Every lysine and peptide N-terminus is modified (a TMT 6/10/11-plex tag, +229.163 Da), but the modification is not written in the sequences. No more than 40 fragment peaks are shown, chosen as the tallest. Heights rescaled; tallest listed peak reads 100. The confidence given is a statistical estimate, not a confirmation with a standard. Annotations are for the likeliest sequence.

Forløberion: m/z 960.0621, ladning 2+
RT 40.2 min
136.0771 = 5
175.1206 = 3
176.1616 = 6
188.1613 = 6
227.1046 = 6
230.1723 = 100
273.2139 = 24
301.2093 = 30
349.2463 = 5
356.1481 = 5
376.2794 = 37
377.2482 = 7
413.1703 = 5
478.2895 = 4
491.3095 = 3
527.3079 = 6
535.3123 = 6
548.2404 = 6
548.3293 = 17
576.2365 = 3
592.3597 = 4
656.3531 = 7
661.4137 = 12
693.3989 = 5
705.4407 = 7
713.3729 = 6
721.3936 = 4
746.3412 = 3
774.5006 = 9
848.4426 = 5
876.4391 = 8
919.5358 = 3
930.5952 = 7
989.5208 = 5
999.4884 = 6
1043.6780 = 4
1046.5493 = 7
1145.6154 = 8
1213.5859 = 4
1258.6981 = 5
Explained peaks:
- imm. Y, 136.08
- int. PE, 227.10
- cleaved tag, 230.17
- a1, 273.21
- b1, 301.21
- int. PEE, 356.15
- y1, 376.28
- int. PEEG, 413.17
- y2, 491.31
- b3, 527.31
- y3, 548.33
- int. PEEGY, 576.24
- b4, 656.35
- y4, 661.41
- b5, 713.37
- y5, 774.50
- a6, 848.44
- b6, 876.44
- y7, 930.60
- b7, 989.52
- y8, 1043.68
- b8, 1046.55
- b9, 1145.62
- b10, 1258.70
Putative IDs: {"APEEGYLGVIIGDK": 0.99}
Modified residues: only the fixed ones | Calculated mass: 1918.0817 Da | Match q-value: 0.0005 | Observed mass: 1918.110 Da | Order not fixed by the main ion series: P2-E3

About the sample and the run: TMT-labelled peptides; LC-MS/MS with Top10 HCD, isolation window 2, stepped collision energy 45, 60 min gradient. Proteins were subjected to digestion with trypsin. Fragmentation was done with HCD.